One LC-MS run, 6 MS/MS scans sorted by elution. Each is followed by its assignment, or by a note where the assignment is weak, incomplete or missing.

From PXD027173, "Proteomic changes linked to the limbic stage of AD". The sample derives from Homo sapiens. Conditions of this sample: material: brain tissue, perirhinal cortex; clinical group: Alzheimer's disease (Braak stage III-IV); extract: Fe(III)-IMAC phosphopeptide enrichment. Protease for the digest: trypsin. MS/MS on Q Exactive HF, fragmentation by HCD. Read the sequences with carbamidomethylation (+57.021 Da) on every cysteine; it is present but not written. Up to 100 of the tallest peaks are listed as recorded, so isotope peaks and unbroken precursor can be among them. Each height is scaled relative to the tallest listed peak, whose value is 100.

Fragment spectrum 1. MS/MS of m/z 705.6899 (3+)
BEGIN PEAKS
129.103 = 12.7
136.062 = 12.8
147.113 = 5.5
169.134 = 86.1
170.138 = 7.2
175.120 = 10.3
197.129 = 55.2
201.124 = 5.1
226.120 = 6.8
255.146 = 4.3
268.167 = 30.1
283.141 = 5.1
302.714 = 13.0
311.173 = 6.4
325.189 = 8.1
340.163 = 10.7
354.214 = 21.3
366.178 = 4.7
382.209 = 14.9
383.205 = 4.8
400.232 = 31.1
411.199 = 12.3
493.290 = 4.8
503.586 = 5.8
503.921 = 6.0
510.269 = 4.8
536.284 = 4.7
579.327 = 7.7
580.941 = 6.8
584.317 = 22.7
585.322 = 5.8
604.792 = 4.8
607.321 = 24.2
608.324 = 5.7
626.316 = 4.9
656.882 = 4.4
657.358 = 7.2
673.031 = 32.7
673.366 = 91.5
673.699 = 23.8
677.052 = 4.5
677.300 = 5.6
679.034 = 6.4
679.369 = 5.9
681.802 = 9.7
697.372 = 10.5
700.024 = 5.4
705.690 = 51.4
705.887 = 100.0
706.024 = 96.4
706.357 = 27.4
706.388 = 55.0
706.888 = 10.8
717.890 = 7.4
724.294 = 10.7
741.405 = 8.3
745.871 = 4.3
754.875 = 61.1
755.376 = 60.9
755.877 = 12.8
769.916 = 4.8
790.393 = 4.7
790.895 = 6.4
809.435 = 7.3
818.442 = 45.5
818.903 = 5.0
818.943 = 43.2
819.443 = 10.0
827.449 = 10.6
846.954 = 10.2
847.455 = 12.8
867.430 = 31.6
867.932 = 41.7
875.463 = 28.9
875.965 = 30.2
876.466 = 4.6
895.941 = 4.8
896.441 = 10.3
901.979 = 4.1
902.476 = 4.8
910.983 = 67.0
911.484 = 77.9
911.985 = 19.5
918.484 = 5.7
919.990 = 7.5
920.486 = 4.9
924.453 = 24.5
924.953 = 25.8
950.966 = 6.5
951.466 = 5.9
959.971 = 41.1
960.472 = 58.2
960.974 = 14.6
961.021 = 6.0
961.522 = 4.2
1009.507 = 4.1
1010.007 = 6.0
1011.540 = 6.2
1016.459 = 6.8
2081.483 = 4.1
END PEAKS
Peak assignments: nothing assigned
Potential peptides: unidentified

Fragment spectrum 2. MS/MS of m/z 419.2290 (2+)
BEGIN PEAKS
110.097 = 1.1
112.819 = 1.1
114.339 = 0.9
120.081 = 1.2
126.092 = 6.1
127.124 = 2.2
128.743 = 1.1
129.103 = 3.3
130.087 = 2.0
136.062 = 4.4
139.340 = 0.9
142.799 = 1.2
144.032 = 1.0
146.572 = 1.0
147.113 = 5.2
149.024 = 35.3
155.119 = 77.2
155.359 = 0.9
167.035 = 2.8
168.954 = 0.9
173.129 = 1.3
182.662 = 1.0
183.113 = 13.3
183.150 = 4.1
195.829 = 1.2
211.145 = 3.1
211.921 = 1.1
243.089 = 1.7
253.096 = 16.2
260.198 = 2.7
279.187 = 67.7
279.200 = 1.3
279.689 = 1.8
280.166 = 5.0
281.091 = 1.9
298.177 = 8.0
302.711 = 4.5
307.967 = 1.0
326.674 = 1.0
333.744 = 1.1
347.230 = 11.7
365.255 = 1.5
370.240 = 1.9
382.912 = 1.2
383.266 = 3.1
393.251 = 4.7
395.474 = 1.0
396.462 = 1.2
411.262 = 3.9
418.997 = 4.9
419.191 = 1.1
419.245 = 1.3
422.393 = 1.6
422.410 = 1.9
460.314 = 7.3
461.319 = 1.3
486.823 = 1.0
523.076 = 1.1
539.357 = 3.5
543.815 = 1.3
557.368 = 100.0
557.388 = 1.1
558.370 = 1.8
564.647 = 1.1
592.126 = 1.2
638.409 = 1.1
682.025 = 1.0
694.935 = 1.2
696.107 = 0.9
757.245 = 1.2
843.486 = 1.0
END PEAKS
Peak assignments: 129.103: y1-H2O | 130.087: y1-NH3 | 147.113: y1 | 183.113: b2-H3PO4 | 183.150: internal IP-CO | 211.145: internal IP | 253.096: a2 | 260.198: y2 | 279.187: y5++ | 279.689: y5++ 13C | 280.166: b3-H3PO4 | 281.091: b2 | 298.177: internal PLS | 347.230: y3 | 370.240: prec-H3PO4++ | 393.251: b4-H3PO4 | 411.262: internal IPLS | 460.314: y4 | 461.319: y4 13C | 539.357: y5-H2O | 557.368: y5 | 558.370: y5 13C
Potential peptides:
1) S[Phospho]IPLSIK [very likely, 85%]

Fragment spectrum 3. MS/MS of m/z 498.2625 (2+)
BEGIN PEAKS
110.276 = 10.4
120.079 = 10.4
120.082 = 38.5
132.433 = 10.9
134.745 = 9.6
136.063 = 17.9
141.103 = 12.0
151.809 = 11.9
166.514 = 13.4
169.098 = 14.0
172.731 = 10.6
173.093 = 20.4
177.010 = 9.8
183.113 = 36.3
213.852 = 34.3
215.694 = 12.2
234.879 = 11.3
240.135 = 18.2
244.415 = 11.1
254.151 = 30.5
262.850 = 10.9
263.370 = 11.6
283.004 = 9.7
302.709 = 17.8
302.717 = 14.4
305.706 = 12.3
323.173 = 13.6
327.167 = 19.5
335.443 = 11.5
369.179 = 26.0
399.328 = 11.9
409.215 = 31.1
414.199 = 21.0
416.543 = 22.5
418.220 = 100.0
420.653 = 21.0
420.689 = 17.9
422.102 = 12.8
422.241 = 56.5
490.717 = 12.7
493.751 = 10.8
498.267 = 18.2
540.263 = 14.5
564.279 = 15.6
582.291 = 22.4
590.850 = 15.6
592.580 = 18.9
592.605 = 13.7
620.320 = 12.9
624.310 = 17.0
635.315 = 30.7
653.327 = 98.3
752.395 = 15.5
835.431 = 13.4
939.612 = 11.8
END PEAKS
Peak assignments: nothing assigned
Potential peptides: unknown

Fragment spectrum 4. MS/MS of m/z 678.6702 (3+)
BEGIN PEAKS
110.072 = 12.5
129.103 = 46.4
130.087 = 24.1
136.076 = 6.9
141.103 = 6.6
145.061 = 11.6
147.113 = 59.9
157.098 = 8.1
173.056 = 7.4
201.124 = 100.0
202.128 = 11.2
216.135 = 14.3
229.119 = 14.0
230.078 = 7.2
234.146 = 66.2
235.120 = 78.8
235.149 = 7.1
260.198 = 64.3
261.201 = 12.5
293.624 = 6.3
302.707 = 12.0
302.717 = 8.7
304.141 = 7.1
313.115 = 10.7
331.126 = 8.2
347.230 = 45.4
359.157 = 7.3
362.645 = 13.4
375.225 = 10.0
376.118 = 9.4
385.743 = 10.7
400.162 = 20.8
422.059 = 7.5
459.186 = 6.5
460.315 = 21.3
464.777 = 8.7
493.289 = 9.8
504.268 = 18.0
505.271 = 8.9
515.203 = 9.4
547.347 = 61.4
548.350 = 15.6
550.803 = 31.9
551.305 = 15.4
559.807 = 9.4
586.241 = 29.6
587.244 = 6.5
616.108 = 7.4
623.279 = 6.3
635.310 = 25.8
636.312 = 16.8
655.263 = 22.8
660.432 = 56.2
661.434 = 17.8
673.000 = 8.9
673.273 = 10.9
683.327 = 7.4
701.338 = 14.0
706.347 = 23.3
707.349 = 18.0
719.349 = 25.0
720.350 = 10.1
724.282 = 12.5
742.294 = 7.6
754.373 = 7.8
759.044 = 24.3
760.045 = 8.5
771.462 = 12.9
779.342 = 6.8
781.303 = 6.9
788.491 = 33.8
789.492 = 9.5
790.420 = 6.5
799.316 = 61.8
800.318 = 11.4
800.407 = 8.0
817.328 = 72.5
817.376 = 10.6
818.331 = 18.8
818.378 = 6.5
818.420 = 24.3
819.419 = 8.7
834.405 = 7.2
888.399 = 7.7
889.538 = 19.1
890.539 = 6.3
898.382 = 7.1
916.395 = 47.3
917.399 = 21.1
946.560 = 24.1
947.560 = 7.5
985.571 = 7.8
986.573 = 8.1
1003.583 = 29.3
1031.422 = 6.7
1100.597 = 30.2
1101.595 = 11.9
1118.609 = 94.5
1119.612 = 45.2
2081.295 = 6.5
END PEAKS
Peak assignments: nothing assigned
Potential peptides: not identified

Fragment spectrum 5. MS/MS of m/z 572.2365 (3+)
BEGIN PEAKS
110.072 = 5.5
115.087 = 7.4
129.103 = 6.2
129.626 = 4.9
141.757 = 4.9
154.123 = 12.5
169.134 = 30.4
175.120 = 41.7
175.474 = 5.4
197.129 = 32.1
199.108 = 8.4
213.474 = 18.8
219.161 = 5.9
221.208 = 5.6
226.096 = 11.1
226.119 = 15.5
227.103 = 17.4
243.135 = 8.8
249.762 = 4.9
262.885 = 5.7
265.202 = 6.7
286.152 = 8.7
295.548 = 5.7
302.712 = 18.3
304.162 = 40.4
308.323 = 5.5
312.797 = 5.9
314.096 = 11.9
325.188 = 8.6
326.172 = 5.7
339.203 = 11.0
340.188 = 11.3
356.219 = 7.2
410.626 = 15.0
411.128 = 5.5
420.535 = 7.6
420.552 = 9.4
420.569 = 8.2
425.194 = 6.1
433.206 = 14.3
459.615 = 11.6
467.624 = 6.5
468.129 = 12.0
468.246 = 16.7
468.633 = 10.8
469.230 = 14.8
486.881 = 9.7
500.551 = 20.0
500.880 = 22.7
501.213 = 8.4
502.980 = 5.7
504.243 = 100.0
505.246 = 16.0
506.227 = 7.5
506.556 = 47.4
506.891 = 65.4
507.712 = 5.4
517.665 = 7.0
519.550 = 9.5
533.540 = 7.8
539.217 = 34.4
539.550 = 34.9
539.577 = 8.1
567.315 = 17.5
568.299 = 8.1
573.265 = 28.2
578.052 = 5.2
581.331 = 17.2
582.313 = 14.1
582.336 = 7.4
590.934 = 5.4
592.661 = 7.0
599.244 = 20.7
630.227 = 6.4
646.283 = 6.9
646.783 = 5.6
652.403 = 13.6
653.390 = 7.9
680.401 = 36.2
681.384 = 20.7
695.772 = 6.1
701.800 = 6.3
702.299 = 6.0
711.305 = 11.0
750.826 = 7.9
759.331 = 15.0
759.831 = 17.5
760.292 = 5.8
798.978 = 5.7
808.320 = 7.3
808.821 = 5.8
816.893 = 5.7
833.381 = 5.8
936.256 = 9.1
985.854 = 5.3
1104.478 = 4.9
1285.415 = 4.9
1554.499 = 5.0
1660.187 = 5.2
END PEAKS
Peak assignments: nothing assigned
Potential peptides: unidentified

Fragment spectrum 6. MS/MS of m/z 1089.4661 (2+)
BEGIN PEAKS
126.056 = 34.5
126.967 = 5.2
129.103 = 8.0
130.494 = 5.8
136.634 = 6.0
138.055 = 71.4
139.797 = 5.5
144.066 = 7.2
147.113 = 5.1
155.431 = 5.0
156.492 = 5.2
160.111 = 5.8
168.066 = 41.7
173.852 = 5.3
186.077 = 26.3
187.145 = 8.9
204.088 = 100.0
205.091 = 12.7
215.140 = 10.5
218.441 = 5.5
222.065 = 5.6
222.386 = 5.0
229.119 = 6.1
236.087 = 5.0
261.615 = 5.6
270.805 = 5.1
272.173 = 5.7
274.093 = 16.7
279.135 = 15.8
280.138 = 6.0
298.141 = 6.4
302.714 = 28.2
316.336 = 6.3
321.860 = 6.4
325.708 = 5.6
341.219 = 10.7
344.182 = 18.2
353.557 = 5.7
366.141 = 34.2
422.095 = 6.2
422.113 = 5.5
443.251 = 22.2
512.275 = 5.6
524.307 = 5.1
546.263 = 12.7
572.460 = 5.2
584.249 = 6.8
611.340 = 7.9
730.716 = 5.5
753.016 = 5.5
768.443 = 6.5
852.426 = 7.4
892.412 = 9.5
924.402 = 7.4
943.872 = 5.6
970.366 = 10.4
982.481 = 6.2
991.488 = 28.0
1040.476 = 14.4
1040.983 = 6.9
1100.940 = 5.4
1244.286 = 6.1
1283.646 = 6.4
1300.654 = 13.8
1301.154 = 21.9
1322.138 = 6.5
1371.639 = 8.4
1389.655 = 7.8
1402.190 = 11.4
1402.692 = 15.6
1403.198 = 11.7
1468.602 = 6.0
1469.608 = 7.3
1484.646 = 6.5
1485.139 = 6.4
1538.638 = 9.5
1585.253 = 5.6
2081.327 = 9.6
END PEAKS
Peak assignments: nothing assigned
Potential peptides: not identified